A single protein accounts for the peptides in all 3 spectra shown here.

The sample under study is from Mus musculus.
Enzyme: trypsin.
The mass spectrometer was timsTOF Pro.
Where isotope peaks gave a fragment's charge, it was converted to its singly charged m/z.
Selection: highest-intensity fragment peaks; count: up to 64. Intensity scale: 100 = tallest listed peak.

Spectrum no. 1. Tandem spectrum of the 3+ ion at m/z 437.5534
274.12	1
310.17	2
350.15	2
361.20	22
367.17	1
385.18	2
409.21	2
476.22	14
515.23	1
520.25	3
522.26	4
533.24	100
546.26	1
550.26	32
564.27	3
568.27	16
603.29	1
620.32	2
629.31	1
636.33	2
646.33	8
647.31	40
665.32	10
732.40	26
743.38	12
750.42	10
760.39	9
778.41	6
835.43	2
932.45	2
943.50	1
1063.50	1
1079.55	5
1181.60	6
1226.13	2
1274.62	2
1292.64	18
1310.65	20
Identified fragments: 361.20: y2, 476.22: y3, 533.24: y4, 646.33: y5, 743.38: y6, 943.50: y7, 1181.60: y9, 568.27: b4, 665.32: b5, 778.41: b6, 835.43: b7, 515.23: y4-H2O, 629.31: y5-NH3, 350.15: b3-H2O, 550.26: b4-H2O, 647.31: b5-H2O, 760.39: b6-H2O, 409.21: b7-H2O++, 932.45: b8-H2O, 750.42: a6, 1310.65: parent
Candidate sequences:
* ETHK[Lactyl]PLGDWR (confidence 0.90)

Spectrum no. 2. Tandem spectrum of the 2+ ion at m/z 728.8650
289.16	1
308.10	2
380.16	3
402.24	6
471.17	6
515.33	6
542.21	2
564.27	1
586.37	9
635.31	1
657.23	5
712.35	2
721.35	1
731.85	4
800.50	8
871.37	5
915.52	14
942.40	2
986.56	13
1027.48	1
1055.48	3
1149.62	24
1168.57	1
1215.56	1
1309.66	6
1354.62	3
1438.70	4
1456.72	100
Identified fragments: 289.16: y2, 402.24: y3, 515.33: y4, 586.37: y5, 800.50: y6, 915.52: y7, 986.56: y8, 1149.62: y9, 1309.66: y10, 308.10: b2, 471.17: b3, 542.21: b4, 657.23: b5, 871.37: b6, 942.40: b7, 1055.48: b8, 1168.57: b9, 1027.48: a8, 1456.72: parent, 564.27: int(YADK[hydroxyisobutyryl])
Candidate sequences:
* FC[Carbamidomethyl]YADK[hydroxyisobutyryl]ALLNR (confidence 0.90)

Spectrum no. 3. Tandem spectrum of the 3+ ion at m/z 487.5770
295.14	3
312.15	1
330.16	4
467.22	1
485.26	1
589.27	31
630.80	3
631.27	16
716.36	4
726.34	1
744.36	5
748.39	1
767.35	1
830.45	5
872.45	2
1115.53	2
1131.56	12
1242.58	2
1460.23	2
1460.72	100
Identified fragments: 589.27: y5, 295.14: y5++, 830.45: y7, 1131.56: y9, 630.80: y10++, 330.16: b2, 631.27: b4, 744.36: b5, 872.45: b6, 485.26: b7++, 1242.58: y10-H2O, 726.34: b5-H2O, 716.36: a5, 1460.72: parent
Candidate sequences:
* K[Lactyl]EWDLKPMADR (confidence 0.90)

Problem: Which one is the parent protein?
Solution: Delta-1-pyrroline-5-carboxylate dehydrogenase, mitochondrial (Aldh4a1, Q8CHT0).

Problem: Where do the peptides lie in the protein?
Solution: FCYADKALLNR (93-103), KEWDLKPMADR (113-123), ETHKPLGDWR (548-557).

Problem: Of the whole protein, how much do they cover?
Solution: 32 of 562 amino acid residues (6%).